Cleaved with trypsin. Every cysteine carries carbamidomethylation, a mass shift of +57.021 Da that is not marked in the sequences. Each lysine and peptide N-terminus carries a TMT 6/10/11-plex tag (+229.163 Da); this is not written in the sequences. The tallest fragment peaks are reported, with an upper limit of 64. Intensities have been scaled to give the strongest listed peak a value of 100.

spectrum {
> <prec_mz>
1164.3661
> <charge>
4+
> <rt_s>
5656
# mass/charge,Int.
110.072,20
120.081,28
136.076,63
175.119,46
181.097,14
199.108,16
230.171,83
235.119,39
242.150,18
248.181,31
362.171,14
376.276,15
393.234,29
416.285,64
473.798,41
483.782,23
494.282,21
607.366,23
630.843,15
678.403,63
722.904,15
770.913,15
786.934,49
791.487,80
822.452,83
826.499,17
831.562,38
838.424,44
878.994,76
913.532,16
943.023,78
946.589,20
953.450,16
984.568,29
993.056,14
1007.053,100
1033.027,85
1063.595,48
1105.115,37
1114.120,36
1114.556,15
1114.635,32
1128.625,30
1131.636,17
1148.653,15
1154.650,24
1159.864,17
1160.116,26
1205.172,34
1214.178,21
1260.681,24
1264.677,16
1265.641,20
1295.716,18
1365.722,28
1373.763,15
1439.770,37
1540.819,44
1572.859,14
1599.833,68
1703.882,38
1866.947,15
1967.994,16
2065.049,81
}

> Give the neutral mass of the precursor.
Mass (neutral) 4653.435 Da, computed as (m/z − 1.00728) × 4.

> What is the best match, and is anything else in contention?
YTLAIPGRDVEQAIQQLTVTYPTYYTGSFSDDKVSLR (99%)

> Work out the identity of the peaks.
175.12 [y1] | 831.56 [y5] | 416.29 [y5 2+] | 946.59 [y6] | 473.80 [y6 2+] | 1148.65 [y8] | 1295.72 [y9] | 1439.77 [y11] | 1540.82 [y12] | 770.91 [y12 2+] | 1703.88 [y13] | 1866.95 [y14] | 1967.99 [y15] | 2065.05 [y16] | 1033.03 [y16 2+] | 1114.56 [y17 2+] | 393.23 [b1] | 494.28 [b2] | 607.37 [b3] | 678.40 [b4] | 791.49 [b5] | 722.90 [b11 2+] | 1572.86 [b12] | 786.93 [b12 2+] | 822.45 [b13 2+] | 878.99 [b14 2+] | 943.02 [b15 2+] | 1007.05 [b16 2+] | 1063.60 [b17 2+] | 1114.12 [b18 2+] | 1214.18 [b20 2+] | 1365.72 [y10-NH3] | 1105.12 [b18-H2O 2+] | 1154.65 [b19-H2O 2+] | 1205.17 [b20-H2O 2+] | 1599.83 [b26-NH3 2+] | 1159.86 [prec-H2O 4+] | 1160.12 [prec-NH3 4+] | 181.10 [int(PT-H2O)] | 199.11 [int(PT)] | 242.15 [int(IQ)] | 362.17 [int(TYP)] | 120.08 [imm F] | 136.08 [imm Y] | 230.17 [tag ion]

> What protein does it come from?
DUF2808 domain-containing protein (Synpcc7942_1613, Q31MS6), residues 64 to 100; it is shared, with other genes numbering 1.

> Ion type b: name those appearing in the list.
b1, b2, b3, b4, b5, b11, b12, b13, b14, b15, b16, b17, b18 and b20.